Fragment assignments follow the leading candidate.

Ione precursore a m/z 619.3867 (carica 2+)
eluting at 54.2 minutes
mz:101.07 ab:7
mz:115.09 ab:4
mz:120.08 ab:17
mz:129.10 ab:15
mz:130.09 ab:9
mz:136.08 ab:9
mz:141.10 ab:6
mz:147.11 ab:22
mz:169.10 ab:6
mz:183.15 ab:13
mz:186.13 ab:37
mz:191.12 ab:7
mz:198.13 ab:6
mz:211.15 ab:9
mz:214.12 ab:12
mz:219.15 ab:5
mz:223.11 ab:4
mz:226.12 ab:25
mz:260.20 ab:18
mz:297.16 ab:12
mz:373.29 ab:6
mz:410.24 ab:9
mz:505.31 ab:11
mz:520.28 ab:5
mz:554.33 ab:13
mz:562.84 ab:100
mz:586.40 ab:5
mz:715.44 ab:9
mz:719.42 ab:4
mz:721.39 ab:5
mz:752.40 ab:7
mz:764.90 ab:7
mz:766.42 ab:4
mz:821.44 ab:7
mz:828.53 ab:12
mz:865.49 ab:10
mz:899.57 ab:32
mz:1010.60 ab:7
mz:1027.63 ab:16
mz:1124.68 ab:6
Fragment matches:
147.11	y1 +K
260.20	y2 +L
373.29	y3 +I
586.40	y5 +NV
715.44	y6 +E
828.53	y7 +L
899.57	y8 +A
1027.63	y9 +Q
1124.68	y10 +P
562.84	y10++
211.15	b2 +IP
410.24	b4 +QA
766.42	b7 +LEN
865.49	b8 +V
129.10	y1-H2O
130.09	y1-NH3
1010.60	y9-NH3
554.33	y10-NH3++
183.15	a2
186.13	internal NV-CO
198.13	internal PQ-CO
214.12	internal NV
226.12	internal PQ
297.16	internal PQA
101.07	imm. Q
Call: IPQALENVILK, probability 99%
PTMs: none | Elemental formula: C57H100N14O16 | Monoisotopic mass: 1236.7442 Da | Error: +11.8 ppm | Bonds covered: 10 of 10 | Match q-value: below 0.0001 | Neutral mass: 1236.759 Da | Order not fixed by the main ion series: none

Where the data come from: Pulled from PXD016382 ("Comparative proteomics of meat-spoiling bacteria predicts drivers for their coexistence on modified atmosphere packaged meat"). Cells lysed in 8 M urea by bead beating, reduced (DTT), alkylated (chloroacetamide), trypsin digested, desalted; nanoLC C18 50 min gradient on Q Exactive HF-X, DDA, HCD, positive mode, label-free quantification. Sample details: material: bacterial cells; medium: meat simulation medium; time: exponential growth phase. The proteins had been digested by trypsin. Fragmentation: HCD; instrument: Q Exactive HF-X.